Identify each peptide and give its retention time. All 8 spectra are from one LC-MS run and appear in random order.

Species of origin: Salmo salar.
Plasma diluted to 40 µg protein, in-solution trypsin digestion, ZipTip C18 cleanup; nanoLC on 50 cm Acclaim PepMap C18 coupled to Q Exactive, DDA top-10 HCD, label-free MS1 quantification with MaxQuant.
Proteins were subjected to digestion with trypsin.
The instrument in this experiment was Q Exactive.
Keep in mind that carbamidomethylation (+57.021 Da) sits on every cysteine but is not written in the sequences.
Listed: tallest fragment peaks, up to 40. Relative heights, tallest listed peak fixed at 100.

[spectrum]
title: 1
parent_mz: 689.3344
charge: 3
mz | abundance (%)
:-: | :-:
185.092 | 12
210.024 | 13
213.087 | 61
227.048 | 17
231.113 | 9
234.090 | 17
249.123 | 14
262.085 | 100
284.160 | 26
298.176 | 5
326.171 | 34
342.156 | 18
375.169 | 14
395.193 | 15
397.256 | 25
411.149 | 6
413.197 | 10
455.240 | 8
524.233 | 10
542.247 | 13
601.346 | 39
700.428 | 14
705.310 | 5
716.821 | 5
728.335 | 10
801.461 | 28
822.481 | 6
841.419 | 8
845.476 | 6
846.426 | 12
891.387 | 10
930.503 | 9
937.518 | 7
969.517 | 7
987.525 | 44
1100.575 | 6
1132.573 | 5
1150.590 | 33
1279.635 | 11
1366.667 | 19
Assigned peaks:
ion	m/z
int(PD-CO)	185.09
int(PD)	213.09
a2	234.09
b2	262.09
int(IPD)	326.17
int(GFH)	342.16
b3	375.17
y3	397.26
int(GFHI)	455.24
int(PDLSE)	542.25
y5	601.35
int(PDLSEY)	705.31
y7	801.46
y8	930.50
y9-H2O	969.52
y9	987.53
y10-H2O	1132.57
y10	1150.59
y11	1279.64
y12	1366.67
Match: TCIPDLSEYGETVGFHIK (0.99)
Recorded at 98.5 min

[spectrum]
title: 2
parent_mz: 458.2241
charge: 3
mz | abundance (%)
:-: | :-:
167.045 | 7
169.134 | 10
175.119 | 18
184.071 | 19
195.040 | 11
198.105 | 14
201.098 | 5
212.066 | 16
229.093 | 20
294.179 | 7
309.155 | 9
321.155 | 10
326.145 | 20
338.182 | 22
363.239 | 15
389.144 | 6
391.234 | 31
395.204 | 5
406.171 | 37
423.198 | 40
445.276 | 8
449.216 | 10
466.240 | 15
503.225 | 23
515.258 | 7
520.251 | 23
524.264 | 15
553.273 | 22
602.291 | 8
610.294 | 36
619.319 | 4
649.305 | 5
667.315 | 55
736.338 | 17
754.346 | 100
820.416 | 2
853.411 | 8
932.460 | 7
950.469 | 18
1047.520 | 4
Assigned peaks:
ion	m/z
y1	175.12
a2	201.10
b2-NH3	212.07
b2	229.09
int(PPV)	294.18
int(NPP)	309.16
y2-NH3	321.16
b3	326.15
y2	338.18
int(PPPV)	391.23
a4	395.20
b4-NH3	406.17
b4	423.20
y3-NH3	449.22
y3	466.24
b5-NH3	503.23
y10-H2O++	515.26
b5	520.25
y10++	524.26
y4	553.27
b6-NH3	602.29
y5	610.29
b6	619.32
y6-H2O	649.31
y6	667.32
y7-H2O	736.34
y7	754.35
y8	853.41
y9-H2O	932.46
y9	950.47
y10	1047.52
Match: NNPPPVSGGSQYR (0.99)
Recorded at 27.5 min

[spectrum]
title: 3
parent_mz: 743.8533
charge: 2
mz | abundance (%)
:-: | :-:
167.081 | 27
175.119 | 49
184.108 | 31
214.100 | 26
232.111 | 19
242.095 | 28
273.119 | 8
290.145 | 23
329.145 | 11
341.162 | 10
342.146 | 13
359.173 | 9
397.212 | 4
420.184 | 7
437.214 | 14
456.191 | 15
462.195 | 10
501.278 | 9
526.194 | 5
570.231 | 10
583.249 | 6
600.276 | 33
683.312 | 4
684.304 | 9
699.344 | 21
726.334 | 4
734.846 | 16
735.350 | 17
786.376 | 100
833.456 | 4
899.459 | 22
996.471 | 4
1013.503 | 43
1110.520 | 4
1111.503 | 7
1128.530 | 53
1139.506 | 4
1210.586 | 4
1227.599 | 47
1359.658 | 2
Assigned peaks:
ion	m/z
y1	175.12
a2	232.11
b2-H2O	242.10
y2-NH3	273.12
y2	290.15
int(VDN)	329.15
b3-H2O	341.16
b3-NH3	342.15
b3	359.17
y3-NH3	420.18
y3	437.21
b4-H2O	456.19
b5-H2O	570.23
y4-NH3	583.25
y4	600.28
b6-H2O	683.31
b6-NH3	684.30
y5	699.34
prec-H2O++	734.85
prec-H2O++ iso1	735.35
y6	786.38
y7	899.46
y8-NH3	996.47
y8	1013.50
y9-H2O	1110.52
y9-NH3	1111.50
y9	1128.53
y10	1227.60
Match: QMVDNISVYFDR (0.99)
Recorded at 95.7 min

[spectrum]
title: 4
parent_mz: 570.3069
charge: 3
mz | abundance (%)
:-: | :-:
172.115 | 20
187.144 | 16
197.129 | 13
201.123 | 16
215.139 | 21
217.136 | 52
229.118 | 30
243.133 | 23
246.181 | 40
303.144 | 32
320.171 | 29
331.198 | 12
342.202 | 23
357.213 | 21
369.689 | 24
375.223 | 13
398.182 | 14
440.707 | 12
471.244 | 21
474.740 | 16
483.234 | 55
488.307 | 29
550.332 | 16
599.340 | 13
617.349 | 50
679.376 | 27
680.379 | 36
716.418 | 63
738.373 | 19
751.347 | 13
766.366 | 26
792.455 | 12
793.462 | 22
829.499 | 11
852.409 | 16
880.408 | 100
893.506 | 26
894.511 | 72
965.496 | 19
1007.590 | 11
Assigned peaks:
ion	m/z
int(VE-CO)	201.12
int(EI-CO)	215.14
int(VE)	229.12
int(EI)	243.13
y2	246.18
b2-NH3	303.14
b2	320.17
int(IVE)	342.20
y3-H2O	357.21
y3	375.22
int(PWN)	398.18
b6++	440.71
int(VEIE)	471.24
b3	483.23
y4	488.31
y5-H2O	599.34
y5	617.35
y6	716.42
a5	738.37
b5	766.37
y7	829.50
a6	852.41
b6	880.41
Match: YRYPWNIVEIEVK (0.99)
Recorded at 97.3 min

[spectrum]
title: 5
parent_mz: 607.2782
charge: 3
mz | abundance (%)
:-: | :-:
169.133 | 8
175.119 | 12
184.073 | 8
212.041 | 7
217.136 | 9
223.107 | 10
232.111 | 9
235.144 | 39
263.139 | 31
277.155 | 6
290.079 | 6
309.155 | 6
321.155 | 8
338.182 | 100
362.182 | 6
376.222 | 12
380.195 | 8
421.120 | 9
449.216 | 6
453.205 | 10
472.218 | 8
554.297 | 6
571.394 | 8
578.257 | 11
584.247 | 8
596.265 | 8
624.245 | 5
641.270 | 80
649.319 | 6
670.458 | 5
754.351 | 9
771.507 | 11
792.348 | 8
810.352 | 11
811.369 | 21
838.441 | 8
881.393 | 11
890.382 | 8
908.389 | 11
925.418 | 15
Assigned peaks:
ion	m/z
y1	175.12
a2	235.14
b2	263.14
int(YL)	277.16
int(EC)	290.08
y2-NH3	321.16
y2	338.18
b3	376.22
int(MEC)	421.12
y3	453.21
y4	584.25
y5-NH3	624.25
y5	641.27
y6	754.35
y7	811.37
y8-NH3	908.39
y8	925.42
Match: VYLMECVNGIGMDYR (0.99)
Recorded at 100.2 min

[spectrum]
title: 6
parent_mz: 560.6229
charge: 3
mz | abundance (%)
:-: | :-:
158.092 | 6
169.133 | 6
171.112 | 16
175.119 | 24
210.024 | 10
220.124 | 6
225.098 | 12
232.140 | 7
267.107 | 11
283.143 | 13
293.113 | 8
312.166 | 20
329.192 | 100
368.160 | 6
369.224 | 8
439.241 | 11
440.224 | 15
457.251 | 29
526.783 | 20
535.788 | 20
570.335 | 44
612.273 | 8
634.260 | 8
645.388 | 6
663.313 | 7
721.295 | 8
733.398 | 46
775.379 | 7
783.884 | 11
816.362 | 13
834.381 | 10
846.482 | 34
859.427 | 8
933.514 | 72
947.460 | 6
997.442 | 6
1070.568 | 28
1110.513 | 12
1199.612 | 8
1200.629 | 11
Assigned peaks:
ion	m/z
y1-NH3	158.09
b2	171.11
y1	175.12
int(HS)	225.10
y2	232.14
int(EH)	267.11
int(YE)	293.11
y3-NH3	312.17
y3	329.19
int(GFY)	368.16
y4-H2O	439.24
y4-NH3	440.22
y4	457.25
y9-H2O++	526.78
y9++	535.79
y5	570.34
y6	733.40
y13-NH3++	775.38
y13++	783.88
b7-H2O	816.36
b7	834.38
y7	846.48
y8	933.51
b8	947.46
y9	1070.57
b9	1110.51
y10	1199.61
Match: LGFYEHSLYLQPGR (0.99)
Recorded at 76.1 min

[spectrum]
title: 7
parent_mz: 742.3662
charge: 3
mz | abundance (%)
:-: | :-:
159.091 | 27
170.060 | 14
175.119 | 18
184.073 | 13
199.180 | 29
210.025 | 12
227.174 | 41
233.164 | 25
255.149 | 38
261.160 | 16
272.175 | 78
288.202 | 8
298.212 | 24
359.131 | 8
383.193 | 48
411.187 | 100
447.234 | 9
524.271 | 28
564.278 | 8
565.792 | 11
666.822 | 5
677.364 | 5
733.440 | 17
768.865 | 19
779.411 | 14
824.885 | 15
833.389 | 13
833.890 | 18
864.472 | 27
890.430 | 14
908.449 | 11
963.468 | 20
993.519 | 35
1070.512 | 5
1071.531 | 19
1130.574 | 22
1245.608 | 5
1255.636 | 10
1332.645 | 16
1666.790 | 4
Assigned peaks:
ion	m/z
imm(W)	159.09
y1	175.12
int(IF-CO)	233.16
int(IF)	261.16
a2	272.18
y2	288.20
b3	447.23
y9++	565.79
y11++	666.82
y6	733.44
y13++	768.87
y14-NH3++	824.89
y14++	833.39
y14++ iso1	833.89
y7	864.47
y16++	963.47
y8	993.52
y9	1130.57
y10	1245.61
y11	1332.65
Match: WIFIEGFSDHEMFNAILR (0.99)
Likely interfering peptide: LLALYETISQAMK, charge 2, m/z 740.90; its peaks: b2 227.17, b3 298.21, y5 564.28, y6 677.36, y9 1070.51
Recorded at 130.9 min

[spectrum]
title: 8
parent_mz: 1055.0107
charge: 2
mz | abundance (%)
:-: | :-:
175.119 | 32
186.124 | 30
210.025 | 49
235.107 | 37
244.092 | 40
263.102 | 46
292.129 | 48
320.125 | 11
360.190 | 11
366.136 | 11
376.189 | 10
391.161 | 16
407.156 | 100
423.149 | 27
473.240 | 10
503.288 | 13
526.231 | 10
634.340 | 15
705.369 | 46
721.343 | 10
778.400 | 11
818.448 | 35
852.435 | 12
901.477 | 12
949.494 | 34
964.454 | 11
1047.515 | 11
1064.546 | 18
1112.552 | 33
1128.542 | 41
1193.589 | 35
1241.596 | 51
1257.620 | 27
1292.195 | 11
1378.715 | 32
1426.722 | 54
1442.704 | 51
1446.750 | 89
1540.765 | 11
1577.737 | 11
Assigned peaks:
ion	m/z
y1	175.12
b2	292.13
int(QDF)	391.16
b3	407.16
y4	503.29
y5	634.34
y6	705.37
y13++	778.40
y7	818.45
b7	852.44
b8-NH3	964.45
y9-CH4SO	1064.55
y9	1128.54
y10-CH4SO	1193.59
y10	1257.62
y12-CH4SO	1378.72
y12	1442.70
Match: YQDFLGKEYM(+15.99)IAMQSLR (0.99)
Recorded at 112.1 min